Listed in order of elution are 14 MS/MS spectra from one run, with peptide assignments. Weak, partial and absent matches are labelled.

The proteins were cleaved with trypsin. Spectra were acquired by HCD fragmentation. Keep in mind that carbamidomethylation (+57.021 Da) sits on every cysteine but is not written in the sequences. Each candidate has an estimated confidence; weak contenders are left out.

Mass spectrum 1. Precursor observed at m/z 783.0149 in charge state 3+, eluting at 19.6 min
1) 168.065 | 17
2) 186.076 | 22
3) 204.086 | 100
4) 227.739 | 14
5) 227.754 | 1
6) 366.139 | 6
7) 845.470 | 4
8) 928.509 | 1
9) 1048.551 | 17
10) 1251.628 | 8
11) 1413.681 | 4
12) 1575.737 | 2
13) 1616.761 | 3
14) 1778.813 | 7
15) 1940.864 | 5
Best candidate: unassigned

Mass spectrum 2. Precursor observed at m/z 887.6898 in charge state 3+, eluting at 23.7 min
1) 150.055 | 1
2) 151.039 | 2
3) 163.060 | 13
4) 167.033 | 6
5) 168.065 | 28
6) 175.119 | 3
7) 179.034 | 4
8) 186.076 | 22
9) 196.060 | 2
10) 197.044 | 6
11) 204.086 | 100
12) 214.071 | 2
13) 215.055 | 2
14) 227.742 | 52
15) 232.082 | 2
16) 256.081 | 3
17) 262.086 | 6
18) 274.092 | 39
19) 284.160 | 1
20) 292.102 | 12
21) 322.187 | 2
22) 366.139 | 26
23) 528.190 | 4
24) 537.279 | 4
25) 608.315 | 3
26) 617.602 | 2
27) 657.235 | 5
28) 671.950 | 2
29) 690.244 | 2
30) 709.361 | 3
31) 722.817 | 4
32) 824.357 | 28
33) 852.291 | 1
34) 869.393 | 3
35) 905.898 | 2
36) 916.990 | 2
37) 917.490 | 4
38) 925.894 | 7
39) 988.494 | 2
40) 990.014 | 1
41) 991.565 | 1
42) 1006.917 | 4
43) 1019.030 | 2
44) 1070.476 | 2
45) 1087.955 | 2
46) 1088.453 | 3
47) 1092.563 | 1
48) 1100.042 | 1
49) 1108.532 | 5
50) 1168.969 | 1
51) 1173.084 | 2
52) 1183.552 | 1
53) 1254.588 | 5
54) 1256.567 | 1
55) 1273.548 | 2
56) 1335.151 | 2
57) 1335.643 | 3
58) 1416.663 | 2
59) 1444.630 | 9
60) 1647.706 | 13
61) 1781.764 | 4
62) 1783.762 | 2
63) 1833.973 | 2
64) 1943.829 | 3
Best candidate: TCLSNCTASQFR carrying about 1216 Da of N-glycan of unsettled composition
How sure: strong
Peak labels: 175.119 y1; 322.187 y2; 537.279 y4; 608.315 y5; 709.361 y6; 869.393 y7; 1070.476 y9; 1183.552 y10; 262.086 b2; 168.065 HexNAc-2H2O oxonium; 186.076 HexNAc-H2O oxonium; 204.086 HexNAc oxonium; 366.139 HexHexNAc oxonium; 528.190 Hex2HexNAc oxonium; 617.602 Y2+++; 722.817 Y0++; 824.357 Y1++; 925.894 Y2++; 1006.917 Y3++; 1087.955 Y4++; 1168.969 Y5++; 1444.630 Y0; 1647.706 Y1; 1088.453 Y4++ isotope

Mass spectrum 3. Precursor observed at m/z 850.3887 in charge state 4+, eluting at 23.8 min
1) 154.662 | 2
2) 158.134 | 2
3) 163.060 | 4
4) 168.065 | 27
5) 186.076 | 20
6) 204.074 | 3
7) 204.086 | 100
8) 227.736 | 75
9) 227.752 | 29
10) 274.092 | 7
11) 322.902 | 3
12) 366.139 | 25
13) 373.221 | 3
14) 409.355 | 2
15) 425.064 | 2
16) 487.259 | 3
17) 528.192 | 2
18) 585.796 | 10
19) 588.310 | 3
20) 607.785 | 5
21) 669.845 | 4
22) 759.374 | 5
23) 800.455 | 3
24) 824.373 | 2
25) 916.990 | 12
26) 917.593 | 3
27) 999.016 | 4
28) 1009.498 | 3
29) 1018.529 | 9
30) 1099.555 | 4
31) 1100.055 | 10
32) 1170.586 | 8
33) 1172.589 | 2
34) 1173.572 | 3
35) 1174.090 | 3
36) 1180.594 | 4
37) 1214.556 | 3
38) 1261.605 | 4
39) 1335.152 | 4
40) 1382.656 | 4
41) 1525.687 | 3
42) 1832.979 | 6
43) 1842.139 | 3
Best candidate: GKANSTGTLVITNPTR with an N-glycan of about 1769 Da, composition not settled
How sure: strong
Peak labels: 373.221 y3; 487.259 y4; 588.310 y5; 800.455 y7; 168.065 HexNAc-2H2O oxonium; 186.076 HexNAc-H2O oxonium; 204.086 HexNAc oxonium; 366.139 HexHexNAc oxonium; 528.192 Hex2HexNAc oxonium; 916.990 Y1++; 1018.529 Y2++; 1099.555 Y3++; 1180.594 Y4++; 1261.605 Y5++; 1832.979 Y1; 1100.055 Y3++ isotope

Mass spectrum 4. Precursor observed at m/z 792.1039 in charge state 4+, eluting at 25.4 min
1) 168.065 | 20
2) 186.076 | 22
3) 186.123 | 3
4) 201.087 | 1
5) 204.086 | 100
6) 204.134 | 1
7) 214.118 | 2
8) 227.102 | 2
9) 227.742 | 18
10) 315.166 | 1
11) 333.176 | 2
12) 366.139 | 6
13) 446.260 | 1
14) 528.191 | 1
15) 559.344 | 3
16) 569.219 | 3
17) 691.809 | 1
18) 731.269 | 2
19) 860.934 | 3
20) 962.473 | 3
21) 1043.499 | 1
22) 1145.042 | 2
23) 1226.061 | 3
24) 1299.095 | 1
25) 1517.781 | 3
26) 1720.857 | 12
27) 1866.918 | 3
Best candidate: NVETNNSTVLIEGK and an N-glycan of composition HexNAc5Hex3Fuc1 (+1647.613 Da), position not fixed by the fragments
How sure: strong
Peak labels: 204.134 y2; 333.176 y3; 446.260 y4; 559.344 y5; 214.118 b2; 186.123 a2; 315.166 a3; 168.065 HexNAc-2H2O oxonium; 186.076 HexNAc-H2O oxonium; 204.086 HexNAc oxonium; 366.139 HexHexNAc oxonium; 528.191 Hex2HexNAc oxonium; 860.934 Y1++; 962.473 Y2++; 1043.499 Y3++; 1517.781 Y0; 1720.857 Y1; 1866.918 Y1+Fuc

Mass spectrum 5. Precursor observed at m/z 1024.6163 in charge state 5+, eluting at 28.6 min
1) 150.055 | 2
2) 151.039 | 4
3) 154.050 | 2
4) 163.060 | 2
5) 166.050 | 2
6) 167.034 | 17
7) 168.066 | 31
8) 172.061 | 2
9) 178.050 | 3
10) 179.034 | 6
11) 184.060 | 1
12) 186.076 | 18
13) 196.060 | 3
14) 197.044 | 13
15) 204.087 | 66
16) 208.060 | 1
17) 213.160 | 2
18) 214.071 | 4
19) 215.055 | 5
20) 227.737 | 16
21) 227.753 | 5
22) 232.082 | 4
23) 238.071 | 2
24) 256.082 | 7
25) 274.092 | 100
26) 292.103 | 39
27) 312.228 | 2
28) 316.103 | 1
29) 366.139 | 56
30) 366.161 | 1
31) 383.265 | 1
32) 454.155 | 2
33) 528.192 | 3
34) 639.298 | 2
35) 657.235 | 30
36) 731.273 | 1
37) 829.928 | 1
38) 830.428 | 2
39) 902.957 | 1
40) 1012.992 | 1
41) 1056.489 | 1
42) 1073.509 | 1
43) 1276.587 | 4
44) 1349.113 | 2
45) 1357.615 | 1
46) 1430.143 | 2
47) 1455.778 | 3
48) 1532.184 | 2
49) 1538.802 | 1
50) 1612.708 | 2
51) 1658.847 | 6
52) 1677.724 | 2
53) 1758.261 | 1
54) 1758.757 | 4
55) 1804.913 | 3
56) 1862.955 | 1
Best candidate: VLVAPPSEEAN[+3663.2856]TTK
How sure: strong
PTMs: an N-glycan of composition HexNAc6Hex7Fuc1NeuAc4 on N11
Chemical formula: C203H332N26O124
Matched intensity: 73%
Cleavages seen: 3 of 13
Peak labels: 1073.509 y10; 213.160 b2; 312.228 b3; 383.265 b4; 1056.489 y10-NH3; 168.066 HexNAc-2H2O oxonium; 186.076 HexNAc-H2O oxonium; 204.087 HexNAc oxonium; 274.092 NeuAc-H2O oxonium; 292.103 NeuAc oxonium; 366.139 HexHexNAc oxonium; 528.192 Hex2HexNAc oxonium; 657.235 HexHexNAcNeuAc oxonium; 829.928 Y1++; 902.957 Y1+Fuc++; 1455.778 Y0; 1658.847 Y1; 1804.913 Y1+Fuc; 830.428 Y1++ isotope

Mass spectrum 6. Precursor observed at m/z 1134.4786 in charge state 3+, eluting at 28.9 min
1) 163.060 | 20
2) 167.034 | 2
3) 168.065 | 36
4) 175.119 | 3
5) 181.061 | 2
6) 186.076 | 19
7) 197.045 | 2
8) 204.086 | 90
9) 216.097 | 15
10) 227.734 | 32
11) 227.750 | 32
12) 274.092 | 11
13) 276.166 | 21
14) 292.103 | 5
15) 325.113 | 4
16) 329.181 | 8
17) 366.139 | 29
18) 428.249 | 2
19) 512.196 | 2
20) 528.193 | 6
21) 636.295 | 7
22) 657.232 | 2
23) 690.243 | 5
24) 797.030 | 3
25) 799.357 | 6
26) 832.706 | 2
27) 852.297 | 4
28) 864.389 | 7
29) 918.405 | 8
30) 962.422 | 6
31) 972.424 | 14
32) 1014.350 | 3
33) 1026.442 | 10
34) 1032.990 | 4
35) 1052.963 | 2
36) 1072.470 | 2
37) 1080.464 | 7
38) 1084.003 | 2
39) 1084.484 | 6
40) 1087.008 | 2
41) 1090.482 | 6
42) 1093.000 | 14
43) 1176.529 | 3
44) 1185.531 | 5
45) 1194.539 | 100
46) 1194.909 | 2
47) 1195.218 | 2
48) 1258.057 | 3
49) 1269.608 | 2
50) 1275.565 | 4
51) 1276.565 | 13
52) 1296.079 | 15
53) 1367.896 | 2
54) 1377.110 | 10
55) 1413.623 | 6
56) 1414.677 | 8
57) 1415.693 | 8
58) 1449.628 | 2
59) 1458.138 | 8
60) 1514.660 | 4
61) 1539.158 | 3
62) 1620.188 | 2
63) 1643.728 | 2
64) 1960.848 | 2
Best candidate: SQLVNETHWQYYGTSDTR carrying about 1216 Da of N-glycan of unsettled composition
How sure: strong
Peak labels: 175.119 y1; 276.166 y2; 636.295 y6; 799.357 y7; 962.422 y8; 1090.482 y9; 1276.565 y10; 1413.623 y11; 1514.660 y12; 216.097 b2; 329.181 b3; 428.249 b4; 1072.470 y9-H2O; 168.065 HexNAc-2H2O oxonium; 186.076 HexNAc-H2O oxonium; 204.086 HexNAc oxonium; 366.139 HexHexNAc oxonium; 528.193 Hex2HexNAc oxonium; 864.389 Y2+++; 918.405 Y3+++; 972.424 Y4+++; 1026.442 Y5+++; 1093.000 Y0++; 1194.539 Y1++; 1296.079 Y2++; 1377.110 Y3++; 1458.138 Y4++; 1539.158 Y5++

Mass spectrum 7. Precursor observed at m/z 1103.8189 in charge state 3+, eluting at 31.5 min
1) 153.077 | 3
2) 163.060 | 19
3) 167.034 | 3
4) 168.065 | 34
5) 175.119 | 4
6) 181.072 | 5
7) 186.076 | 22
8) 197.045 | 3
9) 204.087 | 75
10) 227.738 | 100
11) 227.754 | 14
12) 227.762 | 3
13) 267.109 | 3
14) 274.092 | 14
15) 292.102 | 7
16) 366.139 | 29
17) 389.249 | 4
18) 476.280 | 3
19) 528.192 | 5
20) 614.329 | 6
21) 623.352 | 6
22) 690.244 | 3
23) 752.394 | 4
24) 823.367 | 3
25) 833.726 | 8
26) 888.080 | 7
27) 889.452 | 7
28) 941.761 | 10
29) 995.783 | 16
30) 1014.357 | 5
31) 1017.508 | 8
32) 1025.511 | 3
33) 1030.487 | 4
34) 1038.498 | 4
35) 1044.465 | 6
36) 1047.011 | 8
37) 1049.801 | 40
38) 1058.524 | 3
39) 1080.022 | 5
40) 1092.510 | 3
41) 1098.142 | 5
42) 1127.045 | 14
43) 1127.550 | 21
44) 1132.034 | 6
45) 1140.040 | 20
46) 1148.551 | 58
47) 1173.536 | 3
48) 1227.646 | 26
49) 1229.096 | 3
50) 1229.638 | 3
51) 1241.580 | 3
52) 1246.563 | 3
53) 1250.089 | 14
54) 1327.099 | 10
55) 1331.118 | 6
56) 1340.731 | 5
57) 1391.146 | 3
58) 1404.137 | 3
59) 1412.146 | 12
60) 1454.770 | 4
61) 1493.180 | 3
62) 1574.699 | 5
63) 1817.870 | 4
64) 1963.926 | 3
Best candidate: HENNTNLPIQHEFSLTR, glycosylated (about 1257 Da of glycan, composition uncertain), taking the precursor as the M+2 isotope peak
How sure: strong
Peak labels: 175.119 y1; 389.249 y3; 476.280 y4; 623.352 y5; 752.394 y6; 889.452 y7; 1017.508 y8; 1227.646 y10; 614.329 y10++; 1340.731 y11; 1454.770 y12; 267.109 b2; 823.367 b7; 168.065 HexNAc-2H2O oxonium; 186.076 HexNAc-H2O oxonium; 204.087 HexNAc oxonium; 366.139 HexHexNAc oxonium; 528.192 Hex2HexNAc oxonium; 1025.511 Y0++; 1127.045 Y1++; 1127.550 Y1++ isotope

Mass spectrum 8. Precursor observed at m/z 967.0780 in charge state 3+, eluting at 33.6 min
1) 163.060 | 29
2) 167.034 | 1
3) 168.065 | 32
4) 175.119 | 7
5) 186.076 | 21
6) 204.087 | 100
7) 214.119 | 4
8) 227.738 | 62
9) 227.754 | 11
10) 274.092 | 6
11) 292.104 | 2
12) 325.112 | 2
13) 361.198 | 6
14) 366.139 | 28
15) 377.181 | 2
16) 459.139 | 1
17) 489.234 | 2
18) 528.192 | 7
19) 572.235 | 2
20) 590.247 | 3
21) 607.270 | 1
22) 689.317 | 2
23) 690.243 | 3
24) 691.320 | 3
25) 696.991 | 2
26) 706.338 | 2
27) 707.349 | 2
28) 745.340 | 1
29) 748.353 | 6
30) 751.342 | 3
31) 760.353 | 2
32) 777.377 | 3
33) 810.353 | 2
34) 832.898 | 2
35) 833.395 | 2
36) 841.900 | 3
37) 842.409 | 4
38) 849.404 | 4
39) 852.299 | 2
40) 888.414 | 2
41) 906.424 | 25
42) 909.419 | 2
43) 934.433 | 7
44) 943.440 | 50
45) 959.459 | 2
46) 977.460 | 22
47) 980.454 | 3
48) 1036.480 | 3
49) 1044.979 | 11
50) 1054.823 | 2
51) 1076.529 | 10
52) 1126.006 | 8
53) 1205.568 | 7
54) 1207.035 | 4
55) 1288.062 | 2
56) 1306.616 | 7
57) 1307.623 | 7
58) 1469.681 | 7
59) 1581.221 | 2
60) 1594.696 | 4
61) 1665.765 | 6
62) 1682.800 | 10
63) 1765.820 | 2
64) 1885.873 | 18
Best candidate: VNYTEVAGTCNLWR plus an N-glycan near 1216 Da; its composition is open
How sure: strong
Peak labels: 175.119 y1; 361.198 y2; 748.353 y5; 849.404 y6; 906.424 y7; 977.460 y8; 489.234 y8++; 1076.529 y9; 1205.568 y10; 1306.616 y11; 1469.681 y12; 214.119 b2; 377.181 b3; 607.270 b5; 706.338 b6; 777.377 b7; 888.414 y7-H2O; 959.459 y8-H2O; 590.247 b5-NH3; 689.317 b6-NH3; 760.353 b7-NH3; 168.065 HexNAc-2H2O oxonium; 186.076 HexNAc-H2O oxonium; 204.087 HexNAc oxonium; 366.139 HexHexNAc oxonium; 528.192 Hex2HexNAc oxonium; 696.991 Y2+++; 841.900 Y0++; 943.440 Y1++; 1044.979 Y2++; 1126.006 Y3++; 1207.035 Y4++; 1288.062 Y5++; 1682.800 Y0; 1885.873 Y1; 842.409 Y0++ isotope; 1307.623 y11 isotope

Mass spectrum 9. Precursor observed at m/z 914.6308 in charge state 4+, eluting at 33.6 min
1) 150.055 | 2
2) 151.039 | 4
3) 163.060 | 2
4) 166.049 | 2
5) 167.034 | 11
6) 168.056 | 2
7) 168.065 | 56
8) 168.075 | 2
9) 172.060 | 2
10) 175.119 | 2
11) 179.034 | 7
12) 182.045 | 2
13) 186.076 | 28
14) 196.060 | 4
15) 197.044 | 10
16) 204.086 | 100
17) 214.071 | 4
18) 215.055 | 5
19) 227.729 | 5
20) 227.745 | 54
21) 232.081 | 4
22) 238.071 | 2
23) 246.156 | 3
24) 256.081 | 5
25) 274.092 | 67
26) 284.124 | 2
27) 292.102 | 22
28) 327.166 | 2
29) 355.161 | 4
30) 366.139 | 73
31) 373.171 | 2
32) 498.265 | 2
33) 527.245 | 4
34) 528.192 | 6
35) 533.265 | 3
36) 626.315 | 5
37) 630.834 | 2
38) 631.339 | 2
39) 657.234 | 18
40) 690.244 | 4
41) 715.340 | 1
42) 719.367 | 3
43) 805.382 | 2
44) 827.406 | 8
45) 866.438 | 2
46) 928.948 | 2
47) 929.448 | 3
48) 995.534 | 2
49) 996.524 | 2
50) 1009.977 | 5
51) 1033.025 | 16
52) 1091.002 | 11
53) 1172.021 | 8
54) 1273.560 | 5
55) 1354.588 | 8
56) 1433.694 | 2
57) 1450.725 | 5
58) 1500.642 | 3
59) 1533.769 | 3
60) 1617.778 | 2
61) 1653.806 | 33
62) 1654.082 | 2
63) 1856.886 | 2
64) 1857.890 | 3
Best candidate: SLGNVN[+2204.7724]FSVSAEAR
How sure: strong
PTMs: an N-glycan of composition HexNAc4Hex5NeuAc2 on N6
Chemical formula: C145H235N25O83
Matched intensity: 71%
Cleavages seen: 5 of 13
Peak labels: 175.119 y1; 246.156 y2; 533.265 y5; 719.367 y7; 866.438 y8; 355.161 b4-NH3; 715.340 b7-NH3; 168.065 HexNAc-2H2O oxonium; 186.076 HexNAc-H2O oxonium; 204.086 HexNAc oxonium; 274.092 NeuAc-H2O oxonium; 292.102 NeuAc oxonium; 366.139 HexHexNAc oxonium; 528.192 Hex2HexNAc oxonium; 657.234 HexHexNAcNeuAc oxonium; 827.406 Y1++; 928.948 Y2++; 1009.977 Y3++; 1091.002 Y4++; 1172.021 Y5++; 1450.725 Y0; 1653.806 Y1; 1856.886 Y2; 929.448 Y2++ isotope; 1857.890 Y2 isotope

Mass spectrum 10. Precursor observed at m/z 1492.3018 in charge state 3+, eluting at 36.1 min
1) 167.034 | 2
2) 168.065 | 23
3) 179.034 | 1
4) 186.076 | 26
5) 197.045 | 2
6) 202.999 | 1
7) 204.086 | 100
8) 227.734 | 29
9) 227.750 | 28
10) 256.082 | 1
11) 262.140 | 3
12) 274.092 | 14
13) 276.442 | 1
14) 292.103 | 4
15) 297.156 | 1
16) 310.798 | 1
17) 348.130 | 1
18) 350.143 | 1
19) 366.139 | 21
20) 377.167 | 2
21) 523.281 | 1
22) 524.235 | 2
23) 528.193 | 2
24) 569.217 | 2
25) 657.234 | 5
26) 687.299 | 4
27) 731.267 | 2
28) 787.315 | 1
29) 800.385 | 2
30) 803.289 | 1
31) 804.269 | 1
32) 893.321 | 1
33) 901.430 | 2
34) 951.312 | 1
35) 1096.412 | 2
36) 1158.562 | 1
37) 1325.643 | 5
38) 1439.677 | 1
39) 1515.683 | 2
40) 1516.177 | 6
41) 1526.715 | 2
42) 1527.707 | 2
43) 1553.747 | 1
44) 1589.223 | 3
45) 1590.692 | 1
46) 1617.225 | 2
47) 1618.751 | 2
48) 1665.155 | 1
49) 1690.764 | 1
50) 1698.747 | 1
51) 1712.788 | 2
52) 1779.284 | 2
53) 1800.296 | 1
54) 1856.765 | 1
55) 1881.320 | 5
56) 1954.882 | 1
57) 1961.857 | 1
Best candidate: VDQNDNTSLQWSNPAQQTLYFDDK with an N-glycan of about 1648 Da, composition not settled
How sure: strong
Peak labels: 262.140 y2; 377.167 y3; 524.235 y4; 687.299 y5; 800.385 y6; 901.430 y7; 1325.643 y11; 1439.677 y12; 1526.715 y13; 1712.788 y14; 787.315 b7; 168.065 HexNAc-2H2O oxonium; 186.076 HexNAc-H2O oxonium; 204.086 HexNAc oxonium; 366.139 HexHexNAc oxonium; 528.193 Hex2HexNAc oxonium; 1515.683 Y1++; 1617.225 Y2++; 1779.284 Y4++; 297.156 int. PAQ; 1516.177 Y1++ isotope; 1527.707 y13 isotope

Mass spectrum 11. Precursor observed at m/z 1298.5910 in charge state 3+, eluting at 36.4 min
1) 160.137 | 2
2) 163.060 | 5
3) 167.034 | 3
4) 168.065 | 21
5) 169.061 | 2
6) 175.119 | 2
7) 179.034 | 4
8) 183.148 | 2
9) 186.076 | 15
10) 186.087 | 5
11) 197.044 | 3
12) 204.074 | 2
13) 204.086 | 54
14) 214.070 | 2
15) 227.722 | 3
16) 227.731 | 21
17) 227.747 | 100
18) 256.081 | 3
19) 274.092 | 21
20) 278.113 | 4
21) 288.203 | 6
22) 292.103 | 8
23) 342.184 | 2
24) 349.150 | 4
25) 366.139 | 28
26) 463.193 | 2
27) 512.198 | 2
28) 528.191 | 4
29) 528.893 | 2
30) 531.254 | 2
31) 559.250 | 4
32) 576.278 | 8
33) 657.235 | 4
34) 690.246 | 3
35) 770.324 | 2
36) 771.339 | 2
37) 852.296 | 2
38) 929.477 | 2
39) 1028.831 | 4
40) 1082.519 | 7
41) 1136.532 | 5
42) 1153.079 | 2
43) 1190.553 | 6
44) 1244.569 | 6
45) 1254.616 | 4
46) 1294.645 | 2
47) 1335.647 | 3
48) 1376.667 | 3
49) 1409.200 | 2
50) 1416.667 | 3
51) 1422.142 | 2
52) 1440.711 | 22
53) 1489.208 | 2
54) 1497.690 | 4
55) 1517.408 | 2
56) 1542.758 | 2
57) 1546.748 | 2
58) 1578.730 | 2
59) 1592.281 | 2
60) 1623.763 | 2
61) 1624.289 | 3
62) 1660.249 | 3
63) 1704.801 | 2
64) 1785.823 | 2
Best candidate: ANYNLPIM[+15.9949]VTDSGKPPMTNITDLR, glycosylated (about 1216 Da of glycan, composition uncertain)
How sure: strong
Peak labels: 175.119 y1; 288.203 y2; 186.087 b2; 349.150 b3; 463.193 b4; 576.278 b5; 1294.645 y23-H2O++; 169.061 b2-NH3; 559.250 b5-NH3; 168.065 HexNAc-2H2O oxonium; 186.076 HexNAc-H2O oxonium; 204.086 HexNAc oxonium; 366.139 HexHexNAc oxonium; 528.191 Hex2HexNAc oxonium; 1082.519 Y3+++; 1136.532 Y4+++; 1190.553 Y5+++; 1440.711 Y1++; 278.113 int. NY

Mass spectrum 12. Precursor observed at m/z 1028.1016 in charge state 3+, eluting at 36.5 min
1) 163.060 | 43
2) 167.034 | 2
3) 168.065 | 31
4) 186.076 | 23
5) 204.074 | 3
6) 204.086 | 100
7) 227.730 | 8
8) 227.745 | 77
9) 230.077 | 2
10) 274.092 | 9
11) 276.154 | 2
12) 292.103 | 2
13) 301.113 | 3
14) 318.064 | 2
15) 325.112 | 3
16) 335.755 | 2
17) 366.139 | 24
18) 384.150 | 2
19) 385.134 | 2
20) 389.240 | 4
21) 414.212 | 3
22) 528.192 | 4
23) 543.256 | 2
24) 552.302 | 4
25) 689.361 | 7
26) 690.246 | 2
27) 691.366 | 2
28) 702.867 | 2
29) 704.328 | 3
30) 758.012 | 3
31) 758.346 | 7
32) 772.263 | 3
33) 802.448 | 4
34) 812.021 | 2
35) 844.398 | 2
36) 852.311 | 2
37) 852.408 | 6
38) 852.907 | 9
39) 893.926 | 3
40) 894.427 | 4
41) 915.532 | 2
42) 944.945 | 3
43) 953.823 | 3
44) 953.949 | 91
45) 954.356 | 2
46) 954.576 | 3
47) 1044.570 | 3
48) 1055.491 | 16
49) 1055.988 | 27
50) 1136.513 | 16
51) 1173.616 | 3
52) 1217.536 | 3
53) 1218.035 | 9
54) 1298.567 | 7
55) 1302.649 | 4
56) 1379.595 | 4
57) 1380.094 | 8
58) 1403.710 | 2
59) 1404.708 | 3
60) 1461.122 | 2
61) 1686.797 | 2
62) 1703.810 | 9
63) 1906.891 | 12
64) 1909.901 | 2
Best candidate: DNATEEEILHYLEK carrying about 1378 Da of N-glycan of unsettled composition
How sure: strong
Peak labels: 276.154 y2; 389.240 y3; 552.302 y4; 689.361 y5; 802.448 y6; 915.532 y7; 1044.570 y8; 1173.616 y9; 1302.649 y10; 1403.710 y11; 230.077 b2; 301.113 b3; 384.150 b4-H2O; 385.134 b4-NH3; 772.263 b7-NH3; 1298.567 b11-NH3; 168.065 HexNAc-2H2O oxonium; 186.076 HexNAc-H2O oxonium; 204.086 HexNAc oxonium; 366.139 HexHexNAc oxonium; 528.192 Hex2HexNAc oxonium; 758.012 Y3+++; 812.021 Y4+++; 852.408 Y0++; 953.949 Y1++; 1055.491 Y2++; 1136.513 Y3++; 1217.536 Y4++; 1703.810 Y0; 1906.891 Y1; 414.212 int. LHY; 543.256 int. HYLE; 758.346 Y3+++ isotope; 852.907 Y0++ isotope; 1055.988 Y2++ isotope; 1218.035 Y4++ isotope; 1404.708 y11 isotope

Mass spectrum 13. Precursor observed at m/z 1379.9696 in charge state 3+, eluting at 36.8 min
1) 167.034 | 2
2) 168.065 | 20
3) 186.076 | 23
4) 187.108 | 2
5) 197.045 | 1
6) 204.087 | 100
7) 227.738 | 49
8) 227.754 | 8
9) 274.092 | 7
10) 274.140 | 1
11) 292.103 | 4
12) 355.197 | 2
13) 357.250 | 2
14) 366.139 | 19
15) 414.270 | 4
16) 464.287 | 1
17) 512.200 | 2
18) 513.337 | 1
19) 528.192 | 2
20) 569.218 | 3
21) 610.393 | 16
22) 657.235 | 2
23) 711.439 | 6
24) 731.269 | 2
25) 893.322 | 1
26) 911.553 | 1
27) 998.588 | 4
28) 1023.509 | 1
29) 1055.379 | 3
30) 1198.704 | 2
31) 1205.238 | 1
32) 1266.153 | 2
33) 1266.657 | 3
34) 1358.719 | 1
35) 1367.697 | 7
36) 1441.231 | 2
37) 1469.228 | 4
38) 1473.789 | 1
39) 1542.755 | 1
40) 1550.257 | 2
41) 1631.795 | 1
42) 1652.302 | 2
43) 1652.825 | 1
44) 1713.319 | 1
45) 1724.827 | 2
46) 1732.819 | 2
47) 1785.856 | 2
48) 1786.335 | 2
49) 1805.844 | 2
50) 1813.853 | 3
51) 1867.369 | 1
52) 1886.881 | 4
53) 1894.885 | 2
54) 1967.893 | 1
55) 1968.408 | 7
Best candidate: SVSVAAGDSATLNCTVSSLTPVGPIK with an N-glycan of about 1607 Da, composition not settled
How sure: strong
Peak labels: 357.250 y3; 414.270 y4; 513.337 y5; 610.393 y6; 711.439 y7; 911.553 y9; 998.588 y10; 1198.704 y12; 187.108 b2; 274.140 b3; 355.197 b4-H2O; 168.065 HexNAc-2H2O oxonium; 186.076 HexNAc-H2O oxonium; 204.087 HexNAc oxonium; 366.139 HexHexNAc oxonium; 512.200 HexHexNAcFuc oxonium; 528.192 Hex2HexNAc oxonium; 1266.153 Y0++; 1367.697 Y1++; 1469.228 Y2++; 1550.257 Y3++; 464.287 int. PVGPI; 1266.657 Y0++ isotope

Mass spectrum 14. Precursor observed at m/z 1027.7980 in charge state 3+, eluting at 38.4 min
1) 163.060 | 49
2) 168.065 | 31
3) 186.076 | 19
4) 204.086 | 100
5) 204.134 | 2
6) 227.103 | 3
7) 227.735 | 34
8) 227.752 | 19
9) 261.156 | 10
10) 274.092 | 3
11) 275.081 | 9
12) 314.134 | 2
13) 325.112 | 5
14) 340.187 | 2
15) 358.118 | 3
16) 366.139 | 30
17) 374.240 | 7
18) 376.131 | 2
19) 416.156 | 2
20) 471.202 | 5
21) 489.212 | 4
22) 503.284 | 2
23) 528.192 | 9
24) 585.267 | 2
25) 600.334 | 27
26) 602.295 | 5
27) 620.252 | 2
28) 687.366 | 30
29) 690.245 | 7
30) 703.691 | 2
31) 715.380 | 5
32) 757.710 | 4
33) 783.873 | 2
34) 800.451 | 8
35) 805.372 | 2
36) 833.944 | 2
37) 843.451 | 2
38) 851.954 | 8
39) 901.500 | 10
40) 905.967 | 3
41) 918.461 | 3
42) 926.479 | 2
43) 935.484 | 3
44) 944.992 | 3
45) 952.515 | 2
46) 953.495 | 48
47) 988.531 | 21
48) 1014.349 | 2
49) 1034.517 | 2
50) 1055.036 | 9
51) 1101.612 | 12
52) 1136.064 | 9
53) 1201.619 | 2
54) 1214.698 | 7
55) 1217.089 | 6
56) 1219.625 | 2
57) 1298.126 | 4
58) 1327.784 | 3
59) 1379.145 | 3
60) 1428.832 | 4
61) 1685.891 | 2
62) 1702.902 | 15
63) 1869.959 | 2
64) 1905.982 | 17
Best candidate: N[+1378.4757]CTLLLSTLSPELGGK
How sure: strong
PTMs: an N-glycan of composition HexNAc2Hex6 on N1
Chemical formula: C125H213N21O65S
Matched intensity: 76%
Cleavages seen: 13 of 15
Peak labels: 204.134 y2; 261.156 y3; 374.240 y4; 503.284 y5; 600.334 y6; 687.366 y7; 800.451 y8; 901.500 y9; 988.531 y10; 1101.612 y11; 1214.698 y12; 1327.784 y13; 1428.832 y14; 275.081 b2; 376.131 b3; 489.212 b4; 602.295 b5; 715.380 b6; 358.118 b3-H2O; 471.202 b4-H2O; 585.267 b5-NH3; 168.065 HexNAc-2H2O oxonium; 186.076 HexNAc-H2O oxonium; 204.086 HexNAc oxonium; 366.139 HexHexNAc oxonium; 528.192 Hex2HexNAc oxonium; 703.691 Y2+++; 757.710 Y3+++; 851.954 Y0++; 953.495 Y1++; 1055.036 Y2++; 1136.064 Y3++; 1217.089 Y4++; 1298.126 Y5++; 1702.902 Y0; 1905.982 Y1; 227.103 int. PE; 314.134 int. SPE; 340.187 int. PEL